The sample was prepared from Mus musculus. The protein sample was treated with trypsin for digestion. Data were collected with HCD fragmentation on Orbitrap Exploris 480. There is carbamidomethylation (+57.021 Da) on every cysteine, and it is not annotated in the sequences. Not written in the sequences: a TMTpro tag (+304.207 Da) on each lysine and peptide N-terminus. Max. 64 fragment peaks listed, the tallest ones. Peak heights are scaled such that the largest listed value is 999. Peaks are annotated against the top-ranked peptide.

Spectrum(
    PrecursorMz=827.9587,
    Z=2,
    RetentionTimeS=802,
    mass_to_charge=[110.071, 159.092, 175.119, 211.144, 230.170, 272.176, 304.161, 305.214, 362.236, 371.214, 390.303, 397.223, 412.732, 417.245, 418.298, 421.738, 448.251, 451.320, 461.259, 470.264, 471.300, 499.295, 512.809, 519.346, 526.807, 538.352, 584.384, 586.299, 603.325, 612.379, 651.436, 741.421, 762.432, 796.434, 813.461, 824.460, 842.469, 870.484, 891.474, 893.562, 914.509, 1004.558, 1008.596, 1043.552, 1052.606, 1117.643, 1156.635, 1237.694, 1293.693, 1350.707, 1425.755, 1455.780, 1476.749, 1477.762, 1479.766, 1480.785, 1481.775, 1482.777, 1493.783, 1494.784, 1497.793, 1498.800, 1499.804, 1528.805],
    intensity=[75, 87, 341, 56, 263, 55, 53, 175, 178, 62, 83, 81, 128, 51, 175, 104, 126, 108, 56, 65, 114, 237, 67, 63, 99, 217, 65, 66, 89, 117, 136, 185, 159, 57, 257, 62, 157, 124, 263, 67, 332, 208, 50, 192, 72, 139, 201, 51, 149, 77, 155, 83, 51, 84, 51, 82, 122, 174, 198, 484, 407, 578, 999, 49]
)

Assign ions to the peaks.
- 175.119: y1
- 914.509: y7
- 813.461: y6
- 499.295: b2
- 1156.635: y9
- 1043.552: y8
- 741.421: b4
- 362.236: b1
- 305.214: tag ion
- 842.469: b5
- 1293.693: y10
- 412.732: b5-H2O++
- 612.379: b3
- 471.300: a2
- 421.738: b5++
- 526.807: b7++
- 603.325: y4
- 159.092: imm(W)
- 397.223: internal-PIW
- 110.071: imm(H)
- 1052.606: b7
- 586.299: y4-NH3
- 584.384: a3
- 470.264: b6++
- 824.460: b5-H2O
- 796.434: y6-NH3
- 461.259: b6-H2O++
- 304.161: y2
- 417.245: y3

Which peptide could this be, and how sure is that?
GHLETPIWIER
Confidence: 90%

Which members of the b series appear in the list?
b1, b2, b3, b4, b5, b6 and b7.

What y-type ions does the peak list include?
y1, y2, y3, y4, y6, y7, y8, y9 and y10.

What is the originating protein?
Neutral alpha-glucosidase AB (Ganab, Q8BHN3), residues 881 to 891.